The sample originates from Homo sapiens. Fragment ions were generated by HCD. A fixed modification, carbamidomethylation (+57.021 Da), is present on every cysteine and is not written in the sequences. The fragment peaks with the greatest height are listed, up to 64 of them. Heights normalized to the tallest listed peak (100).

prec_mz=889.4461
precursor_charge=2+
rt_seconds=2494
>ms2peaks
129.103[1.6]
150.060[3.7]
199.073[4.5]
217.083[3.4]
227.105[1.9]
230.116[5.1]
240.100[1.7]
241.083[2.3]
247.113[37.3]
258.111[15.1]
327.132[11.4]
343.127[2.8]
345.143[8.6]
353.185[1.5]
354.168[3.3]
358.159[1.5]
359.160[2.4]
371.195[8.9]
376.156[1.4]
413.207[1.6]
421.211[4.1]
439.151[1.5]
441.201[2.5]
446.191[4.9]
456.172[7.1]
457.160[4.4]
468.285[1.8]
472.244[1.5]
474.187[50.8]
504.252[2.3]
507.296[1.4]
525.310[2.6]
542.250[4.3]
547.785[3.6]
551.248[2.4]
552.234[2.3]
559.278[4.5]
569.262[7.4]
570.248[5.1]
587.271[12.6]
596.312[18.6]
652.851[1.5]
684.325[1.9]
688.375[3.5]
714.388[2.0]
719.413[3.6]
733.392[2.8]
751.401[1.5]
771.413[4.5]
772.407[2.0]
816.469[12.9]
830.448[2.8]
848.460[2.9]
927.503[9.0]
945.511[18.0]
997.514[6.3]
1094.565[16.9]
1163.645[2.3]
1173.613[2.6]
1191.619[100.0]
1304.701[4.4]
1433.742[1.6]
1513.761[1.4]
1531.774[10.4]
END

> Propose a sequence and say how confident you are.
DTQELPPPEGPLKEPM (confidence 99%)

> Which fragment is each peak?
y1 150.060
b2-H2O 199.073
b2 217.083
int(PE) 227.105
int(TQ) 230.116
int(QE-H2O) 240.100
y2 247.113
int(QE) 258.111
b3-H2O 327.132
b3 345.143
int(QEL-H2O) 353.185
int(TQE) 359.160
int(QEL) 371.195
y3 376.156
int(PPPE) 421.211
a4 446.191
b4-H2O 456.172
b4-NH3 457.160
int(PLKE) 468.285
int(TQEL) 472.244
b4 474.187
y4 504.252
y10^2+ 547.785
a5 559.278
b5-H2O 569.262
b5-NH3 570.248
b5 587.271
y11^2+ 596.312
y12^2+ 652.851
b6 684.325
y6 714.388
y7 771.413
y14-H2O^2+ 772.407
y9 997.514
y10 1094.565
y11-H2O 1173.613
y11 1191.619
y12 1304.701
y13 1433.742
b14-H2O 1513.761
b14 1531.774

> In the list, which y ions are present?
y1, y2, y3, y4, y6, y7, y9, y10, y11, y12 and y13.

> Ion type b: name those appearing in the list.
b2, b3, b4, b5, b6 and b14.